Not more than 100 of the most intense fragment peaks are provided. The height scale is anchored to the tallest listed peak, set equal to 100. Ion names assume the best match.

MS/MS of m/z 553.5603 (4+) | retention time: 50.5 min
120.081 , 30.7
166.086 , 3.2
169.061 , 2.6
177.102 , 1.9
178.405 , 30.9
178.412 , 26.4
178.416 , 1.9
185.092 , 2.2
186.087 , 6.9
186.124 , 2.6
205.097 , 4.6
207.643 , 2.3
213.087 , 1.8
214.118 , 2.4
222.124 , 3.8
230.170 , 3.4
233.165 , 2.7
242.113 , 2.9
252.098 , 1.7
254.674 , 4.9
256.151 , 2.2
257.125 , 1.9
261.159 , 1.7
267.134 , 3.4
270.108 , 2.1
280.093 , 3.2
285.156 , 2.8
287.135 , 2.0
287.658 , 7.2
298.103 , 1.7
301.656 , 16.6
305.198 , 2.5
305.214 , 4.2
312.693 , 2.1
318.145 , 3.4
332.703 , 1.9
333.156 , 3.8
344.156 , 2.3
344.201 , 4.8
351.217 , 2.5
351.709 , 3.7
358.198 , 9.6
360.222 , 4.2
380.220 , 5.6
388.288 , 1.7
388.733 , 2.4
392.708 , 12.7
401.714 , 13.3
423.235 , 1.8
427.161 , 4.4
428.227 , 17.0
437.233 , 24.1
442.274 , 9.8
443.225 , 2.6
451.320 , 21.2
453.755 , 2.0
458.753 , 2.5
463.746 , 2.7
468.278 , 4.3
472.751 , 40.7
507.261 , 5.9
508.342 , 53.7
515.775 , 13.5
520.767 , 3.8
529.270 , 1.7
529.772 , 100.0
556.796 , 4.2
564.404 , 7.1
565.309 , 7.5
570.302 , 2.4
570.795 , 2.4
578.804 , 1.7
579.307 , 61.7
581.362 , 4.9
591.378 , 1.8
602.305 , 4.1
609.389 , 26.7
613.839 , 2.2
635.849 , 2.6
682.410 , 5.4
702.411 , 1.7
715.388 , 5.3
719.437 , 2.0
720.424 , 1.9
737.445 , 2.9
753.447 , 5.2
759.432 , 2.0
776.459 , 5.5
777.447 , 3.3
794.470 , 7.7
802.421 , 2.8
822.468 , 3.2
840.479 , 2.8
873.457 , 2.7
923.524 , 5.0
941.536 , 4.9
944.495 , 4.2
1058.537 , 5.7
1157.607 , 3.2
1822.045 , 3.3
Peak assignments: y1 at 451.320 | y2 at 508.342 | y2^2+ at 254.674 | y3 at 609.389 | y3^2+ at 305.198 | y4 at 737.445 | y5 at 794.470 | y6 at 941.536 | b1 at 442.274 | b2 at 602.305 | b2^2+ at 301.656 | b3 at 715.388 | b3^2+ at 358.198 | b4 at 802.421 | b4^2+ at 401.714 | b5 at 873.457 | b5^2+ at 437.233 | b6 at 944.495 | b6^2+ at 472.751 | b7 at 1058.537 | b7^2+ at 529.772 | b8 at 1157.607 | b8^2+ at 579.307 | b9^2+ at 635.849 | y3-H2O at 591.378 | y4-H2O at 719.437 | y4-NH3 at 720.424 | y4-H2O^2+ at 360.222 | y5-H2O at 776.459 | y5-NH3 at 777.447 | y5-H2O^2+ at 388.733 | y6-H2O at 923.524 | b4-H2O^2+ at 392.708 | b5-H2O^2+ at 428.227 | b6-H2O^2+ at 463.746 | b7-H2O^2+ at 520.767 | b8-H2O^2+ at 570.302 | b8-NH3^2+ at 570.795 | internal FG-CO at 177.102 | internal AN at 186.087 | internal NV-CO at 186.124 | internal FG at 205.097 | internal NV at 214.118 | internal IF-CO at 233.165 | internal AAN at 257.125 | internal IF at 261.159 | internal ANV at 285.156 | internal GQT at 287.135 | internal FGQ at 333.156 | internal SAAN at 344.156 | imm F at 120.081 | cleaved tag at 305.214
Proposed peptides:
1) (tmtpro)-HC(cam)LSAANVIFGQTGK(tmtpro) (prob. 99%)
Molecular formula: C85[13C]14H161N23[15N]4O27S | Calculated monoisotopic mass: 2210.2127 Da | Error: -0.3 ppm | Explained intensity: 72% | Cleavages seen: 14 of 14 | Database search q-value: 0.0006 | Source protein: KIF-binding protein (KIFBP, Q96EK5) | Location: 271-285 | Organism: Homo sapiens | Precursor neutral mass: 2210.212 Da

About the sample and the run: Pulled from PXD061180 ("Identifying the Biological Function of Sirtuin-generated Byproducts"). The origin of the sample is Homo sapiens. Sample details: strain: HCT116; material: cell lysate; extract: soluble fraction after 48-58 °C heat gradient; multiplexed treatments: water control, O-acetyl-ADP-ribose, ADP-ribose, nicotinamide, NAD, AMP (1 mM each). Digest: trypsin. The mass spectrometer used was Orbitrap Fusion Lumos, with HCD as the fragmentation method.